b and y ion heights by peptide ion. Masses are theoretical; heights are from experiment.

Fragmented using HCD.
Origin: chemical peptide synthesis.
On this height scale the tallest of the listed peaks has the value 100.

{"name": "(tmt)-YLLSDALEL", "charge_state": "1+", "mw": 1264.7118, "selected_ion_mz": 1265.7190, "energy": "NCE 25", "mz": [393.234,506.318,619.402,706.434,821.461,873.493,892.498,1005.582,1134.624], "I": [20,37,55,25,100,3,68,81,81], "annotation": ["b1","b2","b3","b4","b5","y8","b6","b7","b8"]}

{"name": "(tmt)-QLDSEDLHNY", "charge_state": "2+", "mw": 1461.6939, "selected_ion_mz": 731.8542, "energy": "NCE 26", "mz": [296.124,358.229,433.183,471.313,546.267,584.296,586.340,641.317,661.294,673.372,802.414,877.369,917.441,992.396,1030.525,1105.480,1167.584], "I": [7,5,22,2,19,76,19,85,3,2,7,7,89,2,100,1,12], "annotation": ["y2","b1","y3","b2","y4","b8++","b3","b9++","y5","b4","b5","y7","b6","y8","b7","y9","b8"]}

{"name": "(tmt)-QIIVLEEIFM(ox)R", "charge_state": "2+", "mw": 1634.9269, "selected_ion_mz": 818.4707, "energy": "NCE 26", "mz": [175.119,322.154,358.229,469.223,471.313,582.307,583.318,584.397,683.465,711.349,840.392,925.592,953.476,1052.544,1054.635,1165.629,1167.719,1278.713,1461.823], "I": [30,4,100,7,78,38,7,64,49,40,21,51,33,42,59,52,39,41,11], "annotation": ["y1","y2","b1","y3","b2","y4","y9++","b3","b4","y5","y6","b6","y7","y8","b7","y9","b8","y10","b10"]}

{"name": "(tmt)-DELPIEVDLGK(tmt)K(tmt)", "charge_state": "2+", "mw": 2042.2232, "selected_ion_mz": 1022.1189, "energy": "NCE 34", "mz": [345.197,376.276,474.240,587.324,623.892,684.377,728.961,733.534,785.503,790.555,797.461,834.485,850.024,903.639,926.503,1018.666,1025.572,1117.734,1140.599,1246.777,1253.683,1310.704,1359.861,1456.914,1569.998,1699.041], "I": [29,17,94,100,5,9,36,7,9,20,11,8,14,47,18,18,7,13,20,9,2,1,2,34,4,1], "annotation": ["b1","y1","b2","b3","y7++","b4","y9++","y2","y10++","y3","b5","b11++","y11++","y4","b6","y5","b7","y6","b8","y7","b9","b10","y8","y9","y10","y11"]}

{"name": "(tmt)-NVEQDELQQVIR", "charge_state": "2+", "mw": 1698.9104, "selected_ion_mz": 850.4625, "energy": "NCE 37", "mz": [175.119,288.203,344.213,387.271,443.282,515.330,572.324,643.389,700.383,756.473,815.410,885.515,944.452,1000.542,1057.536,1128.601,1185.595,1257.643,1313.653,1356.712,1412.722], "I": [69,12,100,9,42,11,49,9,21,27,56,62,58,13,27,19,17,21,8,14,3], "annotation": ["y1","y2","b1","y3","b2","y4","b3","y5","b4","y6","b5","y7","b6","y8","b7","y9","b8","y10","b9","y11","b10"]}

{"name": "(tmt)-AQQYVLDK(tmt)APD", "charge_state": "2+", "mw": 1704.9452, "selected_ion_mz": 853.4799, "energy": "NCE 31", "mz": [231.098,301.207,302.135,557.324,659.393,702.916,720.388,738.435,774.419,786.961,819.456,887.504,932.540,986.572,1047.567,1149.635,1277.694,1404.825,1405.752], "I": [6,15,1,15,41,50,16,100,11,7,16,12,10,8,36,6,3,1,3], "annotation": ["y2","b1","y3","b3","y4","b8++","b4","b9++","y5","b10++","b5","y6","b6","y7","b7","y8","y9","b8","y10"]}

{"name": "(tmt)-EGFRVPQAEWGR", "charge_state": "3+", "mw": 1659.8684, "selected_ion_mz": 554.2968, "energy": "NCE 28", "mz": [175.119,232.140,359.213,360.206,409.740,416.234,418.220,422.209,522.295,547.262,557.814,563.303,618.299,622.335,623.328,651.839,715.375,743.886,746.358,843.411,942.479], "I": [26,7,13,59,19,11,62,46,13,10,14,18,20,100,47,22,14,32,5,44,6], "annotation": ["y1","y2","b1","b4++","b5++","b2","y3","y7++","b7++","y4","b8++","b3","y5","b9++","y10++","y11++","b10++","b11++","y6","y7","y8"]}

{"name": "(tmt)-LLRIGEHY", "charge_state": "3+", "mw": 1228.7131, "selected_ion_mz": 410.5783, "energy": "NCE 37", "mz": [182.081,306.723,319.140,343.254,391.776,456.297,505.204,524.827,612.439,618.288,782.545,887.473,911.588], "I": [23,19,10,25,20,100,5,8,2,2,3,2,9], "annotation": ["y1","b3++","y2","b1","b5++","b6++","y4","b7++","b3","y5","b5","y7","b6"]}

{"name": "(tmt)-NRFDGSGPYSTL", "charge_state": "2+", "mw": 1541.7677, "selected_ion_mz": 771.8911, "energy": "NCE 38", "mz": [132.102,233.150,320.182,344.213,453.735,482.246,500.314,530.772,580.298,612.304,637.319,655.820,706.344,762.410,781.373,819.431,906.463,963.485,1060.537,1199.569,1223.601,1310.633], "I": [11,30,3,6,9,57,8,100,7,86,3,64,22,46,2,4,7,32,2,2,11,5], "annotation": ["y1","y2","y3","b1","b6++","b7++","b2","b8++","y5","b9++","y6","b10++","b11++","b4","y8","b5","b6","b7","b8","y11","b9","b10"]}

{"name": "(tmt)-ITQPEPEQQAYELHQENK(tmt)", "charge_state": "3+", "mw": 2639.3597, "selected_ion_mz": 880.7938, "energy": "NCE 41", "mz": [343.254,376.276,442.743,444.302,490.319,572.361,619.361,669.413,747.420,798.456,884.479,895.509,921.963,997.563,1024.551,1126.605,1152.610,1280.668,1289.669,1351.706,1360.706], "I": [56,29,16,42,39,100,40,4,38,80,19,1,1,8,14,4,7,3,3,1,2], "annotation": ["b1","y1","y5++","b2","y2","b3","y3","b4","y4","b5","y5","b6","y13++","y6","b7","y7","b8","b9","y8","b10","y9"]}

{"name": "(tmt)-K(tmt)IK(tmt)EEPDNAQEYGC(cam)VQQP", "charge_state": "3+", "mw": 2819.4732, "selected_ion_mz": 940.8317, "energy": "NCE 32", "mz": [116.071,244.129,372.188,529.389,587.428,593.910,658.431,764.471,821.493,857.011,921.040,985.562,1067.093,1095.604,1175.619,1225.154,1289.183,1315.855], "I": [36,4,7,5,15,9,39,83,29,34,50,100,40,39,39,21,12,14], "annotation": ["y1","y2","y3","b3++","b1","b4++","b5++","b7++","b8++","b9++","b10++","b11++","b12++","b13++","b14++","b15++","b16++","b5"]}

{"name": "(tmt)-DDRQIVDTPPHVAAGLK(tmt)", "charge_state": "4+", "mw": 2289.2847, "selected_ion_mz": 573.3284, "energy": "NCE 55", "mz": [308.666,345.197,372.696,376.276,429.238,460.224,478.772,489.360,536.285,546.381,586.809,616.325,617.418,688.456,857.468,1071.563], "I": [16,14,19,15,16,9,11,2,100,4,11,4,3,3,1,1], "annotation": ["b3++","b1","b4++","y1","b5++","b2","b6++","y2","b7++","y3","b8++","b3","y4","y5","b5","b7"]}